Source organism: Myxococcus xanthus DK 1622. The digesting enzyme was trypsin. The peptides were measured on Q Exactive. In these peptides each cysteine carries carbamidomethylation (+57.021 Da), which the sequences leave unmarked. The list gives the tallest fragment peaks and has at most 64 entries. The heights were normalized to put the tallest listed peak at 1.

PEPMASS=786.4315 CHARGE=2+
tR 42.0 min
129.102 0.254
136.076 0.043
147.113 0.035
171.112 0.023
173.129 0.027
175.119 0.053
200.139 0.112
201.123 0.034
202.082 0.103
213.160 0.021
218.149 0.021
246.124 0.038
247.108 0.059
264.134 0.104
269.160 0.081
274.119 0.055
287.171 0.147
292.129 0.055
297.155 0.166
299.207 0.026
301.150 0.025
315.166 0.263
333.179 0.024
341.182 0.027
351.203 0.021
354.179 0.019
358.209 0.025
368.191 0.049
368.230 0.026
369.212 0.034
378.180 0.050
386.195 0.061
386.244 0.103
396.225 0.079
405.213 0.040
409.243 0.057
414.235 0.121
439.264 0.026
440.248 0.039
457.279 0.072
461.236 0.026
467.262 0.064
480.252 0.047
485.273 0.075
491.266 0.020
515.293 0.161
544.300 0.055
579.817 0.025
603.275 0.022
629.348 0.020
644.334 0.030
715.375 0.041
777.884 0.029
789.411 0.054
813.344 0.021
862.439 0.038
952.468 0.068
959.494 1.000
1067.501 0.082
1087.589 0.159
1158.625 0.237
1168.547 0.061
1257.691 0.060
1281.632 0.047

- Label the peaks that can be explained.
  y1 +R = 175.12; y5 = 515.29; y6 +E = 644.33; y7 +A = 715.38; y8 +F = 862.44; y9 +P = 959.49; y9^2+ = 480.25; y10 +K = 1087.59; y10^2+ = 544.30; y11 +A = 1158.63; y11^2+ = 579.82; y12 +V = 1257.69; y12^2+ = 629.35; b3 +GGS = 202.08; b4 +L = 315.17; b5 +V = 414.24; b6 +A = 485.27; b4-H2O = 297.16; b5-H2O = 396.23; b6-H2O = 467.26; a4 = 287.17; a6 = 457.28; internal VA = 171.11; internal SL-CO = 173.13; internal AK = 200.14; internal SL = 201.12; internal LV = 213.16; internal VAK = 299.21; internal GPVS = 341.18

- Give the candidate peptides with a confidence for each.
  GGSLVAKPFAEGPVSR [confident, 99%]

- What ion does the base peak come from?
  The peak at m/z 959.494 is the ion y9, which here means the last 9 residues (PFAEGPVSR), charge 1+.

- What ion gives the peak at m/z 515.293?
  m/z 515.293, ion y5, the last 5 residues (GPVSR), charge 1+.